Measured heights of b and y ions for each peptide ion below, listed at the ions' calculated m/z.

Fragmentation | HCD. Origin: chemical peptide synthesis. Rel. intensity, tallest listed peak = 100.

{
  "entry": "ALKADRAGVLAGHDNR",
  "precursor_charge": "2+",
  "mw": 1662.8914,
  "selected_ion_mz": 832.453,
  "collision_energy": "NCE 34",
  "mz": [175.119,289.162,313.223,384.261,404.189,499.287,541.248,583.313,598.269,630.862,640.826,655.389,669.306,676.345,688.376,726.426,740.392,745.397,782.390,796.934,882.516,938.480,995.600,1009.517,1066.637,1123.658,1260.717,1375.744,1489.787],
  "intensity": [14,100,2,5,5,2,2,46,5,3,2,7,6,4,6,2,3,4,7,1,4,10,6,15,5,9,4,41,4],
  "assignment": ["y1","y2","b3","b4","y3","b5","y4","y11^2+","y5","b13^2+","y12^2+","b6","y6","y13^2+","b14^2+","b7","y14^2+","b15^2+","y7","y15^2+","b9","y9","b10","y10","b11","b12","b13","b14","b15"]
}

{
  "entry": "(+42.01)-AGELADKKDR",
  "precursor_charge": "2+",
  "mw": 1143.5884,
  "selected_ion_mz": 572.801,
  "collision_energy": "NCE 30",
  "mz": [171.076,175.119,290.146,300.119,331.185,366.704,413.203,418.241,423.246,484.240,487.767,516.278,546.336,661.363,732.400,845.484,855.457,970.484,974.527,1031.548],
  "intensity": [20,57,13,91,5,16,37,19,60,10,11,65,53,49,100,56,4,19,8,9],
  "assignment": ["b2","y1","y2","b3","y5^2+","y6^2+","b4","y3","y7^2+","b5","y8^2+","y9^2+","y4","y5","y6","y7","b8","b9","y8","y9"]
}

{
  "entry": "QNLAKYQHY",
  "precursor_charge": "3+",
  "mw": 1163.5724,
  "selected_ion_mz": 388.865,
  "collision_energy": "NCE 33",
  "mz": [182.081,243.109,305.635,319.140,369.682,405.201,447.199,461.743,492.257,610.262,718.388,738.357,809.394],
  "intensity": [28,3,3,100,21,31,15,12,3,62,3,21,22],
  "assignment": ["y1","b2","y4^2+","y2","y5^2+","y6^2+","y3","y7^2+","b8^2+","y4","b6","y5","y6"]
}

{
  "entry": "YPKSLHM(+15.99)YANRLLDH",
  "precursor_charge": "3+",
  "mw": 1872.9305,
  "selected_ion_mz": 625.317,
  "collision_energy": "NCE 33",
  "mz": [156.077,261.123,271.104,363.700,384.188,389.218,437.218,476.250,501.262,574.779,589.334,643.309,699.851,726.393,743.367,767.416,802.424,807.414,838.453,855.941,859.938,1001.516,1148.552],
  "intensity": [100,13,18,5,5,6,6,5,3,8,6,17,7,7,35,5,3,23,9,10,12,9,4],
  "assignment": ["y1","b2","y2","b6^2+","y3","b3","b7^2+","b4","y8^2+","y9^2+","b5","y10^2+","y11^2+","b6","y12^2+","y6","b13^2+","y13^2+","y7","y14^2+","b14^2+","y8","y9"]
}

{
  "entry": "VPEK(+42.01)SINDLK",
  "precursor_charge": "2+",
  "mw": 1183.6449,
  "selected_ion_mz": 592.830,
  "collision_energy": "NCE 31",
  "mz": [147.113,197.128,260.197,326.171,375.224,489.267,494.769,496.277,543.295,583.309,602.351,689.383,810.436,859.488,925.463,988.531,1038.547,1085.584],
  "intensity": [9,3,20,2,2,3,1,3,100,1,3,11,1,13,10,14,1,7],
  "assignment": ["y1","b2","y2","b3","y3","y4","y8^2+","b4","y9^2+","b5","y5","y6","b7","y7","b8","y8","b9","y9"]
}

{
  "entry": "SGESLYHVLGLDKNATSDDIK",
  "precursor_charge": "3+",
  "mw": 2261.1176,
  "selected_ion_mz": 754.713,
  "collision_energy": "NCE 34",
  "mz": [145.061,147.113,260.197,274.103,361.135,375.224,490.251,496.256,577.283,678.330,695.365,700.364,749.368,774.342,792.904,813.428,863.411,873.410,894.960,951.502,986.494,1043.516,1156.600,1271.627,1276.638,1389.722],
  "intensity": [21,92,100,34,18,26,21,13,29,35,14,13,41,36,15,35,35,31,27,14,36,14,12,20,18,16],
  "assignment": ["b2","y1","y2","b3","b4","y3","y4","y9^2+","y5","y6","y13^2+","b13^2+","y7","b7","b15^2+","y15^2+","y8","b8","y16^2+","y17^2+","b9","b10","b11","b12","y12","y13"]
}